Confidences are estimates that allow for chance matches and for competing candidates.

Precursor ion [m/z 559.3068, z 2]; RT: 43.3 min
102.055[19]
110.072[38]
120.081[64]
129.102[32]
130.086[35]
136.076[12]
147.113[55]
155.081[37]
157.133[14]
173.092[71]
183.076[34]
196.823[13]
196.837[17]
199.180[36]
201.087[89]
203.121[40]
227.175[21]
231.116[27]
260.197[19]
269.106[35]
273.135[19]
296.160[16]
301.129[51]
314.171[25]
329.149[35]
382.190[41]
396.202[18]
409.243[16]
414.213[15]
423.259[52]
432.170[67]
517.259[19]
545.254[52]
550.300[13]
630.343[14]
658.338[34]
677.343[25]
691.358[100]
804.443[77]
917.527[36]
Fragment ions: 147.11 (y1), 260.20 (y2), 423.26 (y3), 691.36 (y5), 804.44 (y6), 917.53 (y7), 201.09 (b2), 314.17 (b3), 129.10 (y1-H2O), 130.09 (y1-NH3), 183.08 (b2-H2O), 296.16 (b3-H2O), 409.24 (b4-H2O), 677.34 (b6-H2O), 102.06 (a1), 173.09 (a2), 550.30 (prec-H2O 2+), 199.18 (internal LL-CO), 227.18 (internal LL), 269.11 (internal MH), 273.14 (internal HY-CO), 301.13 (internal HY), 382.19 (internal LMH), 414.21 (internal HYL), 432.17 (internal MHY), 545.25 (internal LMHY), 110.07 (immonium H), 136.08 (immonium Y)
Leading candidate: EALLMHYLK [confident]
Modified residues: none | Mass error: -1.0 ppm | Matched intensity: 77% | Bonds covered: 6 of 8 | Order not fixed by the main ion series: E1-A2, M5-H6

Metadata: The sample was sourced from Homo sapiens. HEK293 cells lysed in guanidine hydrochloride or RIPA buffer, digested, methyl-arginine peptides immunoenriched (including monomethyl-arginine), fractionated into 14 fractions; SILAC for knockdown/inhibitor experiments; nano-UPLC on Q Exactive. The sample: strain: HEK293; material: cells; extract: total proteome; method: SILAC labelling; fraction: 03. The protein sample was treated with trypsin for digestion. Fragmentation | HCD.